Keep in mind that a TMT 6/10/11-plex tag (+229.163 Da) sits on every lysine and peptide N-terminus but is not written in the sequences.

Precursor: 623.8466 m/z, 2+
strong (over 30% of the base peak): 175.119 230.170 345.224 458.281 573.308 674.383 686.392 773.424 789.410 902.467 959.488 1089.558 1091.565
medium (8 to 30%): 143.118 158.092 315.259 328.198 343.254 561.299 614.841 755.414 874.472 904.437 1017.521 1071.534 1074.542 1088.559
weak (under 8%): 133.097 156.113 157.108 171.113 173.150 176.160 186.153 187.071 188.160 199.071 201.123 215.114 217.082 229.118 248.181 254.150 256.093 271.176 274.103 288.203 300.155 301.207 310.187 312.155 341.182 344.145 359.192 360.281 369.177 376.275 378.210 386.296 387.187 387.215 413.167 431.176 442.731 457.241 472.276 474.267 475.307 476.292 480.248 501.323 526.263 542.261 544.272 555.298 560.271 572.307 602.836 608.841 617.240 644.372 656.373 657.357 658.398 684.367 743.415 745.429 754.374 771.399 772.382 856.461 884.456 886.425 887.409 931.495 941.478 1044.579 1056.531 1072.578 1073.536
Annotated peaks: 143.118 is int. GI-CO, 157.108 is y1-H2O+, 158.092 is y1-NH3+, 171.113 is int. GI, 175.119 is y1+, 187.071 is int. EG, 199.071 is int. SE-H2O, 201.123 is int. LS, 217.082 is int. SE, 229.118 is int. DL, 230.170 is intact tag, 256.093 is int. SEG-H2O, 271.176 is y2-NH3+, 274.103 is int. SEG, 288.203 is y2+, 300.155 is int. EGI, 315.259 is a1+, 328.198 is y3-NH3+, 343.254 is b1+, 344.145 is int. DDL, 345.224 is y3+, 387.187 is int. LSEG, 431.176 is int. DDLS, 457.241 is y4-NH3+, 458.281 is b2+, 474.267 is y4+, 544.272 is y5-NH3+, 555.298 is b3-H2O+, 561.299 is y5+, 573.308 is b3+, 614.841 is p-H2O++, 656.373 is y6-H2O+, 657.357 is y6-NH3+, 658.398 is a4+, 674.383 is y6+, 686.392 is b4+, 745.429 is a5+, 755.414 is b5-H2O+, 771.399 is y7-H2O+, 772.382 is y7-NH3+, 773.424 is b5+, 789.410 is y7+, 874.472 is a6+, 884.456 is b6-H2O+, 886.425 is y8-H2O+, 887.409 is y8-NH3+, 902.467 is b6+, 904.437 is y8+, 931.495 is a7+, 941.478 is b7-H2O+, 959.488 is b7+, 1044.579 is a8+, 1072.578 is b8+
Potential peptides: {"LDDLSEGIR": 0.99}
Calculated monoisotopic mass: 1245.6768 Da
Share of listed intensity explained: 75%
Cleavages seen: 8 of 8
From protein: Probable cytochrome P450 4ac2 (Cyp4ac2, Q9VMS8)
Position in protein: 205-213
Neutral mass: 1245.679 Da
Residues the ladder does not order: none

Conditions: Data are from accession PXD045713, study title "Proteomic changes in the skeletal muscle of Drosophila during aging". Sample organism: Drosophila melanogaster. Experimental condition: run type: fraction series; strain: w1118; material: thorax (skeletal muscle), male; mixed conditions: age 1 week and 8 weeks; fraction: 8. The digestion used trypsin. Spectra from Orbitrap Fusion, fragmentation method HCD.